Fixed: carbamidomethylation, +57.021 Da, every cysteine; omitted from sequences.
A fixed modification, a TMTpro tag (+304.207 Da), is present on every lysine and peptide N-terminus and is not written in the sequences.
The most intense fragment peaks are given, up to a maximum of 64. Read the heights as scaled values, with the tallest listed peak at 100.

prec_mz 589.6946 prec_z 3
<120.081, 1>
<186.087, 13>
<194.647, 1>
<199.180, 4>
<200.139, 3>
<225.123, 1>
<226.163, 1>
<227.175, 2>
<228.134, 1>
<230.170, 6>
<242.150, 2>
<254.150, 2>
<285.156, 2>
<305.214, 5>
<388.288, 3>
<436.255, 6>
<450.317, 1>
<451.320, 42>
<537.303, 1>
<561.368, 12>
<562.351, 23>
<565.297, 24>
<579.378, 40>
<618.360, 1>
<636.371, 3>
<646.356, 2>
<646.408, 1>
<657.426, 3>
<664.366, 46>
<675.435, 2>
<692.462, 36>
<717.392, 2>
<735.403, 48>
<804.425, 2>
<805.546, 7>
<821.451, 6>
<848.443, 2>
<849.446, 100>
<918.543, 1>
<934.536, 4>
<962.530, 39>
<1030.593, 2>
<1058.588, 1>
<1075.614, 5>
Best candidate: MEVANLLLQK
Posterior probability: 0.99
Modifications: only the fixed ones | Molecular formula: C67[13C]14H141N15[15N]4O21S | Calculated monoisotopic mass: 1766.0621 Da | Error: -0.1 ppm | Explained intensity: 95% | Bond coverage: 9 of 9 | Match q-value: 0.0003 | Precursor neutral mass: 1766.062 Da
Assignments: y1 451.32; y1²⁺ 226.16; y2 579.38; y3 692.46; y4 805.55; b1 436.26; b2 565.30; b3 664.37; b4 735.40; b5 849.45; b6 962.53; b7 1075.61; y2-H2O 561.37; y2-NH3 562.35; y3-NH3 675.44; b3-H2O 646.36; b4-H2O 717.39; b7-NH3 1058.59; a2 537.30; a3 636.37; a5 821.45; a6 934.54; internal AN 186.09; internal LL-CO 199.18; internal NL-CO 200.14; internal LL 227.18; internal NL 228.13; internal LQ 242.15; internal VAN 285.16; intact tag 305.21

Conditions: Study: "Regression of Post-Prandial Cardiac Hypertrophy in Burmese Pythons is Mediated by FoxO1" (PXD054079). Organism(s): Python bivittatus. Digestion enzyme: trypsin. What were the spectra measured on? Q Exactive HF-X. Fragment peaks have been charge-reduced to 1+ wherever their charge could be determined.